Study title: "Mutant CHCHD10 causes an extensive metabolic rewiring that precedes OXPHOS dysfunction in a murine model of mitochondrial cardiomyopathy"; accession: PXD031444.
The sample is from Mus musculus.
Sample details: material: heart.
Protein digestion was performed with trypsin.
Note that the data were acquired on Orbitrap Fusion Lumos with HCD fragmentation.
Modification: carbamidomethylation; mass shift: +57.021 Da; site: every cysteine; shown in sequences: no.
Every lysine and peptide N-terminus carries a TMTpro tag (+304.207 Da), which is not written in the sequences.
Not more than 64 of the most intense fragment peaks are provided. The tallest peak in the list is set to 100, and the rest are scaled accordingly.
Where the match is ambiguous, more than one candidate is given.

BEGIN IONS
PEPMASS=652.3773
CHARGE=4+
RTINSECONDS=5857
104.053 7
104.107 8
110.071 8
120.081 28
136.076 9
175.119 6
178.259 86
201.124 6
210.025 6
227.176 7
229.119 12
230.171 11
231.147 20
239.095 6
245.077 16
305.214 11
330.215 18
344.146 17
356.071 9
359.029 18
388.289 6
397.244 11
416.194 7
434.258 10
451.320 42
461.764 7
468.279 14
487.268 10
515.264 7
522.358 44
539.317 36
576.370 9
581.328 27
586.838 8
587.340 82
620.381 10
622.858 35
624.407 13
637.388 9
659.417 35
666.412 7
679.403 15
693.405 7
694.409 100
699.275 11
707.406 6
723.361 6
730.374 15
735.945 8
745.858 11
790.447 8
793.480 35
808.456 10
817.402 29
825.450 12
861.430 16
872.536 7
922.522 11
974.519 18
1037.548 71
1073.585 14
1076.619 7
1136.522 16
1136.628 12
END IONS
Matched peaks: 451.32: y1, 522.36: y2, 659.42: y3, 330.22: y3++, 872.54: y5, 1076.62: y7, 587.34: y8++, 622.86: y9++, 679.40: y10++, 735.95: y11++, 434.26: b1, 581.33: b2, 694.41: b3, 793.48: b4, 922.52: b5, 1037.55: b6, 1136.63: b7, 666.41: a3, 201.12: int. VE-CO, 227.18: int. II, 229.12: int. VE, 245.08: int. ED, 344.15: int. VED, 416.19: int. PGFN, 515.26: int. PGFNV, 110.07: imm H, 120.08: imm F, 305.21: whole tag
Matches:
#1 EFLVEDVIIAPGFNVHAK, confident, 99%
Modifications: only the fixed ones | Monoisotopic mass: 2605.4765 Da | Mass error: +1.4 ppm | Explained intensity: 58% | Cleavages seen: 15 of 17 | Precursor neutral mass: 2605.480 Da | Order taken from the database: G12-F13, N14-V15
Further peaks fit a co-eluting peptide: SLAMTPPLPPLPEASVYDMDR, 4+, precursor 651.84. Ions: 175.12: y1, 576.37: b3, 699.28: y5, 707.41: b4, 808.46: b5